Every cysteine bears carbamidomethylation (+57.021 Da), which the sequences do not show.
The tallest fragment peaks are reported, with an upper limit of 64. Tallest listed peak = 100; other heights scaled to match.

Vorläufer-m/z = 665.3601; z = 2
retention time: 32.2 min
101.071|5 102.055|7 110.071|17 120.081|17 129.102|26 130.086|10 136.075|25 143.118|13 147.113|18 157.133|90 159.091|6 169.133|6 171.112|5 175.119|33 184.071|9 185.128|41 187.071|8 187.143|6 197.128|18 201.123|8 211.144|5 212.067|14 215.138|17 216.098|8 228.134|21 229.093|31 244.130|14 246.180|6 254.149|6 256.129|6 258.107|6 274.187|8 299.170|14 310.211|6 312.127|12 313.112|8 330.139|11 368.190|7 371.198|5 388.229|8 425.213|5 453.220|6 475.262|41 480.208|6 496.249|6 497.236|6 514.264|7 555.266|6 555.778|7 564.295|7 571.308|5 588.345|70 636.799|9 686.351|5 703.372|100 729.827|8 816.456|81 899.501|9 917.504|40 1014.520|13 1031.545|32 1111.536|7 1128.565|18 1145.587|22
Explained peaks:
- y1 +R, 175.12
- y2 +V, 274.19
- y3 +N, 388.23
- y4 +S, 475.26
- y5 +L, 588.35
- y6 +D, 703.37
- y7 +L, 816.46
- y8 +T, 917.50
- y9 +N, 1031.55
- y10 +N, 1145.59
- b2 +AL, 185.13
- b3 +N, 299.17
- b5 +NT, 514.26
- y6-NH3, 686.35
- y8-H2O, 899.50
- y9-NH3, 1014.52
- y10-NH3, 1128.57
- y10-H2O^2, 564.30
- b5-H2O, 496.25
- b5-NH3, 497.24
- a2, 157.13
- internal-TL-CO, 187.14
- internal-TL-H2O, 197.13
- internal-LS, 201.12
- internal-TL, 215.14
- internal-NT, 216.10
- internal-LN, 228.13
- internal-NN, 229.09
- internal-NNT, 330.14
Match: ALNNTLDLSNVR
Match probability: 0.99
PTMs: none
Molecular formula: C55H96N18O20
Cleavages seen: 10 of 11
From protein: WASH complex subunit 5 (WASHC5, Q12768)
Location: 313-324

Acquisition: organism=Homo sapiens. Conditions of this sample: run type: fraction series; strain: MHCC97H; material: cells; health: hepatocellular carcinoma; method: Q Exactive, data-dependent LC-MS/MS. Fragmentation = HCD.